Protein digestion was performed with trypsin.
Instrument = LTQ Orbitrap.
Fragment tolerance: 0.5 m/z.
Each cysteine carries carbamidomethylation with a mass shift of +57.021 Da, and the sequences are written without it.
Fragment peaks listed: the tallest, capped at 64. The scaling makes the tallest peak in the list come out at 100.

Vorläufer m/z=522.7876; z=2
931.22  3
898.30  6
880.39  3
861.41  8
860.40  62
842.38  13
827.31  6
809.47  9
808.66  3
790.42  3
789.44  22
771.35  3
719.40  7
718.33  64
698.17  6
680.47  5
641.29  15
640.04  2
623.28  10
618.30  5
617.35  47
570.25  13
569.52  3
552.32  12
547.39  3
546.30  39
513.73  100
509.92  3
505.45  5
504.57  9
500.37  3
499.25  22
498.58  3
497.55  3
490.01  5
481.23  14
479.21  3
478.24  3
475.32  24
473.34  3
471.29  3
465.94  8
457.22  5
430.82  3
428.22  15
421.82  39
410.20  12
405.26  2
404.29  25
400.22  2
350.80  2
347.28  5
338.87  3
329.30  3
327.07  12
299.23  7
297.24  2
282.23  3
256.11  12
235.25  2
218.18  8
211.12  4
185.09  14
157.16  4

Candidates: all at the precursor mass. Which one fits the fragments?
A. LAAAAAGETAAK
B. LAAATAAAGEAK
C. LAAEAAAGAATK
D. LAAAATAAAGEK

LAAATAAAGEAK, candidate B. For the b and y ions, the match counts are 12 for A, 22 for B, 8 for C and 16 for D.

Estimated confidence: 0.99
Interpreted peaks:
mz,ion
157.16,a2+
185.09,b2+
218.18,y2+
256.11,b3+
299.23,a4+
327.07,b4+
347.28,y3+
400.22,a5+
404.29,y4+
405.26,y4+ M+1
410.20,b5-H2O+
421.82,y10-H2O++
428.22,b5+
430.82,y10++
471.29,a6+
475.32,y5+
481.23,b6-H2O+
499.25,b6+
500.37,b6+ M+1
513.73,parent-H2O++
546.30,y6+
547.39,y6+ M+1
552.32,b7-H2O+
570.25,b7+
617.35,y7+
618.30,y7+ M+1
623.28,b8-H2O+
641.29,b8+
718.33,y8+
719.40,y8+ M+1
771.35,y9-H2O+
789.44,y9+
790.42,y9+ M+1
809.47,b10-H2O+
827.31,b10+
842.38,y10-H2O+
860.40,y10+
861.41,y10+ M+1
880.39,b11-H2O+